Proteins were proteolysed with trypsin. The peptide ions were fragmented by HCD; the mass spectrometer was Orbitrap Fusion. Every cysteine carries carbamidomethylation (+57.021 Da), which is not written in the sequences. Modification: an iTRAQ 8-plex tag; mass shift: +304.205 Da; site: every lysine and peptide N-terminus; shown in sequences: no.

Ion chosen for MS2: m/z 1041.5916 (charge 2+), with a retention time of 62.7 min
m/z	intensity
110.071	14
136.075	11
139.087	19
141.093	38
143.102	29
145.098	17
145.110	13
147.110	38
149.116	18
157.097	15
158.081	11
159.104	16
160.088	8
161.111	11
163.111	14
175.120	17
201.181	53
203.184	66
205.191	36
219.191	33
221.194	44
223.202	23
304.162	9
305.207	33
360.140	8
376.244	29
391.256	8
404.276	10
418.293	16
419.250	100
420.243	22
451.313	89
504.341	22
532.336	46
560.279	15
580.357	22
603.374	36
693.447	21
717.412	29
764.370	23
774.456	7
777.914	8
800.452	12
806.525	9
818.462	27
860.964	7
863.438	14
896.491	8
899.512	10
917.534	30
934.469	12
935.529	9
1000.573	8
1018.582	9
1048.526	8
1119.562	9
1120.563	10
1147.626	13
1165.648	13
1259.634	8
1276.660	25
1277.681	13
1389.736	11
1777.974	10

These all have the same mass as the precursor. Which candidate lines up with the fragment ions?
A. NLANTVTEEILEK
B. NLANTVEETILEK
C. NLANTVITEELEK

Result: A, NLANTVTEEILEK. b and y ions that find a matching peak: 15 for A, 13 for B and 11 for C.

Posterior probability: 99%
Ion assignments:
360.140 → internal TEE
391.256 → a1
419.250 → b1
451.313 → y1
504.341 → a2
532.336 → b2
580.357 → y2
603.374 → b3
693.447 → y3
717.412 → b4
800.452 → b5-H2O
806.525 → y4
818.462 → b5
899.512 → b6-H2O
917.534 → b6
1000.573 → b7-H2O
1018.582 → b7
1147.626 → b8
1165.648 → y7
1259.634 → b9-NH3
1276.660 → b9
1389.736 → b10